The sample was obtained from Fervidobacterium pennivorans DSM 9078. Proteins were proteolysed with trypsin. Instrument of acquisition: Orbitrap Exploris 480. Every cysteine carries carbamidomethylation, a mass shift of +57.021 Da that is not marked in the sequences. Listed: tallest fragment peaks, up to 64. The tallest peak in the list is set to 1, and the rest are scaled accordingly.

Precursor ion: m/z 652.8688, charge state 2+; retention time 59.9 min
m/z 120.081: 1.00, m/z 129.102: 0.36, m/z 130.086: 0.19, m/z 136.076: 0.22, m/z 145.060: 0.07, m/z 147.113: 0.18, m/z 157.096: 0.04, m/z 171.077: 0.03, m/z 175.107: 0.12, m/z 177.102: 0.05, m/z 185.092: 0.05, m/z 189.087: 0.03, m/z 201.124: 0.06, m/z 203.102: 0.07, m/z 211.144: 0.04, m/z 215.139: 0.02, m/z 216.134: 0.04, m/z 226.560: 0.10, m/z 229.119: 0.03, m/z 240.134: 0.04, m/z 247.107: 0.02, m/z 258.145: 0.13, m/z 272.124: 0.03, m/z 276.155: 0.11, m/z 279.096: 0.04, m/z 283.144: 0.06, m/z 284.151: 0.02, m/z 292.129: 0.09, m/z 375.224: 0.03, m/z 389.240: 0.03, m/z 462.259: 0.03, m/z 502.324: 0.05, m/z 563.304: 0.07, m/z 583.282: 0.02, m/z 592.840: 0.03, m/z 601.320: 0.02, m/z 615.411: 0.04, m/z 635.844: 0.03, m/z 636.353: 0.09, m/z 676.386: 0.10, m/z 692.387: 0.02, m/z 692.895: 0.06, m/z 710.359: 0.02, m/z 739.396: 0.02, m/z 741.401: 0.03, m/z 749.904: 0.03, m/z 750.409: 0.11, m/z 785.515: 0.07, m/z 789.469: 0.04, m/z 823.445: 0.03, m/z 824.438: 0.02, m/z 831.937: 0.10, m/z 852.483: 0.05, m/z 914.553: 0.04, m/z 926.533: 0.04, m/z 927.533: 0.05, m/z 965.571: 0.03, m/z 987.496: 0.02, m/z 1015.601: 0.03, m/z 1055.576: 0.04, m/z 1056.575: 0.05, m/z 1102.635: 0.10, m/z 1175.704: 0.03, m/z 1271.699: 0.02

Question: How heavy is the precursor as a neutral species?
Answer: 1303.723 Da [(m/z − 1.00728) × 2].

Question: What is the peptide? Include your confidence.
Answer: TTSTEGIILIEK [99%]

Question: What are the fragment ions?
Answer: y1-H2O = 129.102, y1-NH3 = 130.086, y1 = 147.113, a2 = 175.107, b2-H2O = 185.092, b2 = 203.102, y2-H2O = 258.145, b3-H2O = 272.124, y2 = 276.155, y3 = 389.240, y4 = 502.324, y5 = 615.411, y7 = 785.515, y8 = 914.553, y9 = 1015.601, y10 = 1102.635

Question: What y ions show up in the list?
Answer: y1, y2, y3, y4, y5, y7, y8, y9 and y10.

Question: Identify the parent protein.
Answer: PpiC domain-containing protein (Ferpe_0049, H9U9L8), residues 61 to 72.

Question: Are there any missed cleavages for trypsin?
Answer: Count: 0.

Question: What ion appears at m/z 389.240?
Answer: You are looking at y3 at m/z 389.240, which corresponds to the last 3 residues (IEK), charge 1+.